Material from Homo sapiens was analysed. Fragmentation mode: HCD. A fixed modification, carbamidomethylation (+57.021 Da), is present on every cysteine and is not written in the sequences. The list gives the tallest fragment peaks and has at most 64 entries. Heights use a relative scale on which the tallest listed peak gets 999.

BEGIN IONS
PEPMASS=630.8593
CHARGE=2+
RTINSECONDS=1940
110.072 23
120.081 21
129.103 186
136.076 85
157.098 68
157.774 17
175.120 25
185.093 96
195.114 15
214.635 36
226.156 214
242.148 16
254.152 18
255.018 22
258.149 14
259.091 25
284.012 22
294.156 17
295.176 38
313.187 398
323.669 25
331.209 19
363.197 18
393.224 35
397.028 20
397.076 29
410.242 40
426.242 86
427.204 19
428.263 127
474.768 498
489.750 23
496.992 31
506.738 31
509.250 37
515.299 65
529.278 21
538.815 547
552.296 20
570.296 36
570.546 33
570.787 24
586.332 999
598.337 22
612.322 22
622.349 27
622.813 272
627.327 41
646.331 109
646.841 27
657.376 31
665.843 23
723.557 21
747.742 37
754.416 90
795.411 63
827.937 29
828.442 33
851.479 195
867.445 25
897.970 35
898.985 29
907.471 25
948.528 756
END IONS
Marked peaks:
mz,ion
175.120,y_1 +R
331.209,y_3 +GV
428.263,y_4 +P
515.299,y_5 +S
586.332,y_6 +A
657.376,y_7 +A
754.416,y_8 +P
851.479,y_9 +P
426.242,y_9²⁺
948.528,y_10 +P
474.768,y_10²⁺
538.815,y_11²⁺ +K
185.093,b_2 +SP
313.187,b_3 +K
410.242,b_4 +P
295.176,b_3-H2O
157.098,a_2
622.349,precursor-NH3²⁺
195.114,PP internal
226.156,PK internal
254.152,PGV internal
Top candidate: SPKPPPAASPGVR
Reliability: secure, 99%
Close rivals: none in contention
Modified residues: none
Chemical formula: C56H93N17O16
Mass error: +4.3 ppm
Bond coverage: 10 of 12
Neutral mass: 1259.704 Da
Order not shown by the fragments: S1-P2, G11-V12